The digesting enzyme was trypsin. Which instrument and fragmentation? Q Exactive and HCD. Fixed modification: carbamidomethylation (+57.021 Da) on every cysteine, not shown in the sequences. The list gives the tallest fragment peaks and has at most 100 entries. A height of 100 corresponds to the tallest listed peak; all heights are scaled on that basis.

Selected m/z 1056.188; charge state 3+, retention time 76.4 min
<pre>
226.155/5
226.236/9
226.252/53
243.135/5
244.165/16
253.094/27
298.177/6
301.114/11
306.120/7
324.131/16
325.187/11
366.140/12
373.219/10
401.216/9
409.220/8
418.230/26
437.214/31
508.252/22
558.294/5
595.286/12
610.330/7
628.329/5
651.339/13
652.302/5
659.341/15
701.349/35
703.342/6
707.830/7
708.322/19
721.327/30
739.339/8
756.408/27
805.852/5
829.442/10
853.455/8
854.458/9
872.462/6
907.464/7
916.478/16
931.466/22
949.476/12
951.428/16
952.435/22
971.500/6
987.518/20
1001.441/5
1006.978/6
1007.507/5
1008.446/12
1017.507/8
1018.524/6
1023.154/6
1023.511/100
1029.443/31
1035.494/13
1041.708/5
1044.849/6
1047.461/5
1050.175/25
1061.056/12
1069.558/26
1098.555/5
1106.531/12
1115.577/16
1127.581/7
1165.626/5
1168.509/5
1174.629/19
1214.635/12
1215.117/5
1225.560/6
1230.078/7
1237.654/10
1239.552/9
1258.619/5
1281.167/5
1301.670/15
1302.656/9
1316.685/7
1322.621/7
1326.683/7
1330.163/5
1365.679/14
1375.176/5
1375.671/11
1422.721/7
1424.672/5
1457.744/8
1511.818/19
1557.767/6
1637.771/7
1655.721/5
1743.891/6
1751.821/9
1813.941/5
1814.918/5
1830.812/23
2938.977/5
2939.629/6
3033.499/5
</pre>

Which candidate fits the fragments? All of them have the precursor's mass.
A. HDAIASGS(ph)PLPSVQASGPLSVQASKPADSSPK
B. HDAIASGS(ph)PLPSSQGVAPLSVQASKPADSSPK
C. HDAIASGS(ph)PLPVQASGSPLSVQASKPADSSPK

Select C (HDAIASGS(ph)PLPVQASGSPLSVQASKPADSSPK). The number of matched b and y ions is 27 for A, 27 for B and 32 for C.

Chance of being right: 0.99
Explained peaks: 244.165 y2 | 418.230 y4 | 701.349 y7 | 829.442 y8 | 916.478 y9 | 987.518 y10 | 1115.577 y11 | 558.294 y11++ | 1214.635 y12 | 1301.670 y13 | 651.339 y13++ | 1511.818 y15 | 756.408 y15++ | 1813.941 y19 | 907.464 y19++ | 971.500 y20++ | 1069.558 y22++ | 1174.629 y24++ | 1330.163 y27++ | 1365.679 y28++ | 1457.744 y30++ | 253.094 b2 | 324.131 b3 | 437.214 b4 | 508.252 b5 | 595.286 b6 | 652.302 b7 | 1029.443 b10 | 1225.560 b12 | 1424.672 b14 | 1655.721 b17 | 1375.176 b28++ | 226.155 y2-H2O | 1098.555 y11-NH3 | 1061.056 y22-NH3++ | 1165.626 y24-H2O++ | 1237.654 y26-H3PO4++ | 1281.167 y27-H3PO4++ | 1316.685 y28-H3PO4++ | 306.120 b3-H2O | 721.327 b8-H3PO4 | 931.466 b10-H3PO4 | 1127.581 b12-H3PO4 | 628.329 b13-H3PO4++ | 1326.683 b14-H3PO4 | 1557.767 b17-H3PO4 | 1017.507 b21-H2O++ | 409.220 a4 | 1001.441 a10 | 1023.511 precursor-H3PO4+++ | 1050.175 precursor-H2O+++ | 298.177 int SPL | 325.187 int PVQ | 1375.671 b28++ isotope